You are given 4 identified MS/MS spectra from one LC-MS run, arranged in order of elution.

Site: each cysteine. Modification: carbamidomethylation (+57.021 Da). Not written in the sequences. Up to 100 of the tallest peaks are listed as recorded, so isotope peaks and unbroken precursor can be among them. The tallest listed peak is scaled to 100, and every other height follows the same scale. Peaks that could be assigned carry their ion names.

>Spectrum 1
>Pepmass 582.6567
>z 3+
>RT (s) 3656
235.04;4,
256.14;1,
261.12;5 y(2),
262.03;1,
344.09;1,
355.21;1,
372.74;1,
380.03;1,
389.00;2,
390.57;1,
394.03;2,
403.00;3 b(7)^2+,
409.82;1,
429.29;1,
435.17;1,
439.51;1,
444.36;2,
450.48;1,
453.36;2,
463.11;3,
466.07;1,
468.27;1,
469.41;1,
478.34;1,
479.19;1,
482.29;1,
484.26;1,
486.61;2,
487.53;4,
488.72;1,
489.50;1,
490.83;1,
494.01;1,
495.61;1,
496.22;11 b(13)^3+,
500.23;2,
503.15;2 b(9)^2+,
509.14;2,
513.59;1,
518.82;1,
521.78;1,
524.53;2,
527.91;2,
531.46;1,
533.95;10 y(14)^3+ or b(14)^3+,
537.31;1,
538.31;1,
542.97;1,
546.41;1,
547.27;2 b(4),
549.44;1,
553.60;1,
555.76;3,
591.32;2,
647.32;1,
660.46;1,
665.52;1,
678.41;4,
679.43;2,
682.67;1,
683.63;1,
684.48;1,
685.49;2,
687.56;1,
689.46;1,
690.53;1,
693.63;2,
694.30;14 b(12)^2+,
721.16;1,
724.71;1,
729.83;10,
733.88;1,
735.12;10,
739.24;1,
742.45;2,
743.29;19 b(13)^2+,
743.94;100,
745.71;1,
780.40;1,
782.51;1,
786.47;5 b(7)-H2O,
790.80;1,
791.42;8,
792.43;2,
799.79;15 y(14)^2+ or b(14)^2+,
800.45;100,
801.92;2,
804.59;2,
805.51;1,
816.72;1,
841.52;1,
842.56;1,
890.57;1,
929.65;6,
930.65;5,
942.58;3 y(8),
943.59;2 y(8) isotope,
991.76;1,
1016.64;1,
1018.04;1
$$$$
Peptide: FKRDGTVTVRPEVLE
Posterior probability: 99%
Source protein: Threonine synthase (thrc, Q42598) | Location: 374-388

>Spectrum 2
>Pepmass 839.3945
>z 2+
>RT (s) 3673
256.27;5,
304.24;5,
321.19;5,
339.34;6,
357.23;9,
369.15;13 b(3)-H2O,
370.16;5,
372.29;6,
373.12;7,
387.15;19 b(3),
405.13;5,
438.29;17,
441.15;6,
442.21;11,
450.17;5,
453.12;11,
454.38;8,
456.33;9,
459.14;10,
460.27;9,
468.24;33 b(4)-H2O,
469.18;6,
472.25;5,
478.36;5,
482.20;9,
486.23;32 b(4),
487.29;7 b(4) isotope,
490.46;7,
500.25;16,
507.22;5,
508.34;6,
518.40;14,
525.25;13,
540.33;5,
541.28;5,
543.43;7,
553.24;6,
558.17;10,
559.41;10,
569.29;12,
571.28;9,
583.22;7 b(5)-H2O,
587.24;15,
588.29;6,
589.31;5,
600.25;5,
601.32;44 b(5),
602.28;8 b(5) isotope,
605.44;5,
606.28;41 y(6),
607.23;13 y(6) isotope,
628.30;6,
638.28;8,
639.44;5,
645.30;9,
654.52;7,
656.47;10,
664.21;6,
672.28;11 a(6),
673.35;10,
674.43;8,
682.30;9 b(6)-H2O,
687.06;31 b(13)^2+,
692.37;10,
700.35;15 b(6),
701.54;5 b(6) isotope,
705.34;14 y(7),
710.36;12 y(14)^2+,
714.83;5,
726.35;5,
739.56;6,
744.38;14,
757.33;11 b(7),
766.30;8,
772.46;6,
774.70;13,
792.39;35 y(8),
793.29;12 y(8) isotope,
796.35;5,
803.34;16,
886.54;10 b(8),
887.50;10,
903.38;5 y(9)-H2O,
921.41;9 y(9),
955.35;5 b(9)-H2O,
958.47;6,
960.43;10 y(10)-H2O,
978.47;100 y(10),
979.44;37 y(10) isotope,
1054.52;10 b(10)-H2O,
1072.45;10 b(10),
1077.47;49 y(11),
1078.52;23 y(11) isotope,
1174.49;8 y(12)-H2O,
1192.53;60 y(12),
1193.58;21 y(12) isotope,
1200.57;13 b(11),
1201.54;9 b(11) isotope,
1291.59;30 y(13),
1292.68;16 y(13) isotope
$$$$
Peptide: [+42.0106]-SEKVDVGESVKGDASE
Posterior probability: 99%
Source protein: Multifunctional tryptophan biosynthesis protein (trp1, Q92370) | Location: 2-17

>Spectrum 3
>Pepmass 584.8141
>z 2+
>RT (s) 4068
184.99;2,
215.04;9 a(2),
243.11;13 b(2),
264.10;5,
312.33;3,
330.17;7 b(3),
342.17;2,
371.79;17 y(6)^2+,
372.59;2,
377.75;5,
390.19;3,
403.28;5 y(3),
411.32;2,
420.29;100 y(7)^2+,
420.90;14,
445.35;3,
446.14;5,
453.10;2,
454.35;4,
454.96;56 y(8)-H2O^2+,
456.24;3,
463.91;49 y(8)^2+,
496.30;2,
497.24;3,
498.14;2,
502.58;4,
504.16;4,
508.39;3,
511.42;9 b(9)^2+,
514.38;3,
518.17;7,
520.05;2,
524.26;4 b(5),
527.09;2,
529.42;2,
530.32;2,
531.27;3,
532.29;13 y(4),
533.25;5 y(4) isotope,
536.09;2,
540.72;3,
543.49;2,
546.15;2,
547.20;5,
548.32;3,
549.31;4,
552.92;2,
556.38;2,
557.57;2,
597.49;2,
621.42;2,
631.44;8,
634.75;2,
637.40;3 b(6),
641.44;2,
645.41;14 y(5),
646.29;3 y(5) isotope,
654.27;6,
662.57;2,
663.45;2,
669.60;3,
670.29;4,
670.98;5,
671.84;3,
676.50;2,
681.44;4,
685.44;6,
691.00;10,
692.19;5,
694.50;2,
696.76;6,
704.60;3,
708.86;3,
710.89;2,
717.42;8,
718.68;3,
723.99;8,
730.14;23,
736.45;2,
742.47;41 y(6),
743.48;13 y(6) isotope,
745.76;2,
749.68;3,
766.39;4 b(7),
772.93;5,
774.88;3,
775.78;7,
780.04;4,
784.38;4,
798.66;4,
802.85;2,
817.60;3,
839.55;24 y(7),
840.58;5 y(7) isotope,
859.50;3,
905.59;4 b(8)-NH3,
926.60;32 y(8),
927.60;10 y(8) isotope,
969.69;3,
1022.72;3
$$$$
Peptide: LESPPIERVE
Posterior probability: 99%
Source protein: Eukaryotic translation initiation factor 3 subunit H (eif3h, Q9UT48) | Location: 12-21

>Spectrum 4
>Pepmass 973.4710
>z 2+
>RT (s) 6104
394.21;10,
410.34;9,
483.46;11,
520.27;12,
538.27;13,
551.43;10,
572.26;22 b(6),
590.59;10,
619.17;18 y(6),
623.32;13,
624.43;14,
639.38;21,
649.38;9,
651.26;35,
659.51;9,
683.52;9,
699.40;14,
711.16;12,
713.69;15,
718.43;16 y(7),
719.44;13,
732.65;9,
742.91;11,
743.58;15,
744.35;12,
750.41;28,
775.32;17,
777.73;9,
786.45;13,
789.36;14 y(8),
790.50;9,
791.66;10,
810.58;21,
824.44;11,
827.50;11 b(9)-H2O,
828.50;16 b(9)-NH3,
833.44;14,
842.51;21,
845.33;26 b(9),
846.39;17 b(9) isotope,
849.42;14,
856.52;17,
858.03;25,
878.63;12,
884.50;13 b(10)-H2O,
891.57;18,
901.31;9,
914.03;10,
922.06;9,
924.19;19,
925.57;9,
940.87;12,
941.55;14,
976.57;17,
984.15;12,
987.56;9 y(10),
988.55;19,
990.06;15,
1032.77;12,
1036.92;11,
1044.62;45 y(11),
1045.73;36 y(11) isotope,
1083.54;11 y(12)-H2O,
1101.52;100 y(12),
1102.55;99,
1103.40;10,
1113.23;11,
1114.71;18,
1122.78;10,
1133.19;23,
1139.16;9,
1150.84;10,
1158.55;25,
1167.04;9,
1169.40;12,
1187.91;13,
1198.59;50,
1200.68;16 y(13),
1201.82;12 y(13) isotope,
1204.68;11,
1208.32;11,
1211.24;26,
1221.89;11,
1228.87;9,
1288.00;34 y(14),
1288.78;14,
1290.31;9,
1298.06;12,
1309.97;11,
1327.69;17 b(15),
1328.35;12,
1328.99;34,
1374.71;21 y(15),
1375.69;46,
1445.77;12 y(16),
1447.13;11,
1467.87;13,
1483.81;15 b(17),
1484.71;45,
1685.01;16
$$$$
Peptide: GSENLASSVGGPTAVGVSLDE
Posterior probability: 99%
Source protein: Vesicle-associated membrane protein-associated protein scs2 (scs2, O60119) | Location: 151-171

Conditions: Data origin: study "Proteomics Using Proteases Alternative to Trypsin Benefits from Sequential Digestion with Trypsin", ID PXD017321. Species: Schizosaccharomyces pombe OY26. The study compares proteases alternative to trypsin (elastase, AspN, GluC, chymotrypsin, proteinase K), alone or in sequential digestion with trypsin, for protein identification and sequence coverage in fission yeast whole cell lysates. The runs deposited here are replicate digests of one lysate with AspN or GluC. Conditions of this sample: strain: oy26; material: whole cell lysate; extract: in-gel digest with GluC. Proteolysis was carried out with Glu-C. Fragmentation by CID; spectra measured on LTQ Orbitrap Elite. Fragment m/z values are accurate only to about 0.5.